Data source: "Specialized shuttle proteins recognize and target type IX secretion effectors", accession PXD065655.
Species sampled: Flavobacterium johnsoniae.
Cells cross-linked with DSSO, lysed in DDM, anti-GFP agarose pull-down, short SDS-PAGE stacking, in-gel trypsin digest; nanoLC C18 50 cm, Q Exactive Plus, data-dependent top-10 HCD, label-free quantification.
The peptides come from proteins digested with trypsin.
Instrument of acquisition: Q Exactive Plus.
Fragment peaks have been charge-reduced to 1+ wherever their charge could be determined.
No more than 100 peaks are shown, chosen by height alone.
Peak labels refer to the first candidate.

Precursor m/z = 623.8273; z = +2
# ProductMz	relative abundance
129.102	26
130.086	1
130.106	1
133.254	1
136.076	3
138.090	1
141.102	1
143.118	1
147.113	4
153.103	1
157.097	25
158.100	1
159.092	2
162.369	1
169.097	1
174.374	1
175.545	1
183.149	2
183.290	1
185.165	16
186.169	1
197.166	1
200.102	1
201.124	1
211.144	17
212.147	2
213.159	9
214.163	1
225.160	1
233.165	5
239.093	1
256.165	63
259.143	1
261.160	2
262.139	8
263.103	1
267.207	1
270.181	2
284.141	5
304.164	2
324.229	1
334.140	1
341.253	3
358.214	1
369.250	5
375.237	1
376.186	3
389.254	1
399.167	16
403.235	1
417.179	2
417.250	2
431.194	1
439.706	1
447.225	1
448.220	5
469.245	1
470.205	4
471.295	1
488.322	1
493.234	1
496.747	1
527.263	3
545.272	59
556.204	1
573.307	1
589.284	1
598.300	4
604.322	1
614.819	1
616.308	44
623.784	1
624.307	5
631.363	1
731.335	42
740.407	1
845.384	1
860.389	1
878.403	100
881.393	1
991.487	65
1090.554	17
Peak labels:
y1	147.11
y2	262.14
y3	448.22
y4	545.27
y5	616.31
y6	731.34
y7	878.40
y7^2	439.71
y8	991.49
y9	1090.55
b2	157.10
b3	256.17
b4	369.25
y1-NH3	130.09
y3-NH3	431.19
y4-H2O	527.26
y5-H2O	598.30
y7-H2O	860.39
a2	129.10
a4	341.25
precursor-H2O^2	614.82
AP-CO internal	141.10
AP internal	169.10
VL-CO internal	185.17
VL internal	213.16
LF-CO internal	233.17
LF internal	261.16
FD internal	263.10
PW internal	284.14
FDA internal	334.14
LFD internal	376.19
PWD internal	399.17
LFDA internal	447.23
DAPW internal	470.21
imm(W)	159.09
a2 iso1	130.11
b2 iso1	158.10
VL-CO internal iso1	186.17
VL internal iso1	214.16
Best match: GVVLFDAPWDK, 99%
PTMs: none | Calculated mass: 1245.6394 Da | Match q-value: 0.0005 | Measured neutral mass: 1245.640 Da | Residues whose order the peaks leave open: G1-V2